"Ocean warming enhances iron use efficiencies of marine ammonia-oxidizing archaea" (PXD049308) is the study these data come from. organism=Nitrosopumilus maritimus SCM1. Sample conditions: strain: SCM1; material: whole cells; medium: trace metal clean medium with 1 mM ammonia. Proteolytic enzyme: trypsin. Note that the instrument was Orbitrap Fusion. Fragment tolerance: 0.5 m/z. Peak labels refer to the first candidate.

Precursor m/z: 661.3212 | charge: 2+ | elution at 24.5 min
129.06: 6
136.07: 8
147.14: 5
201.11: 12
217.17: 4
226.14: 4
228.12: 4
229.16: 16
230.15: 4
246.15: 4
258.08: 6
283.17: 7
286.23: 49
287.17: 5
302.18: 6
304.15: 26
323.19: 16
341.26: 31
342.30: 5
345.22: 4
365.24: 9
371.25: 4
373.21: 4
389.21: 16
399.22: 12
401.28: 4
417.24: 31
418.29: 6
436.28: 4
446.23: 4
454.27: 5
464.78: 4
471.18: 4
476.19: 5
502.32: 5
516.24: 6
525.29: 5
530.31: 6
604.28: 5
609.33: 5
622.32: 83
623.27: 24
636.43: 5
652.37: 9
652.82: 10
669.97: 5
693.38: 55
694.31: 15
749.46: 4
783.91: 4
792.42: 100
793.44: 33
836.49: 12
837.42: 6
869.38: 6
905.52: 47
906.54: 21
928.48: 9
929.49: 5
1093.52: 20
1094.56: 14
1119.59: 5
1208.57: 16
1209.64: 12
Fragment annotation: y1 147.14, y3 365.24, y4 525.29, y5 622.32, y6 693.38, y7 792.42, y8 905.52, y10 1093.52, y11 1208.57, b2 229.16, b3 286.23, b4 417.24, b5 530.31, y1-H2O 129.06, y5-H2O 604.28, b4-H2O 399.22, a2 201.11, a4 389.21, a5 502.32, precursor-H2O^2+ 652.37, b4 iso1 418.29, y5 iso1 623.27, y6 iso1 694.31, y7 iso1 793.44, y8 iso1 906.54, y10 iso1 1094.56, y11 iso1 1209.64
Top candidate: IDGMIVAPC(+57.02)SMK - 99%
PTMs: carbamidomethylation on C9
Elemental formula: C55H96N14O17S3
Backbone bonds with an ion: 10 of 11
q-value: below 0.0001
From protein: Flavin prenyltransferase UbiX (ubiX, A9A5F6)
Location: 77-88
Stretches of unproven order: S10-M11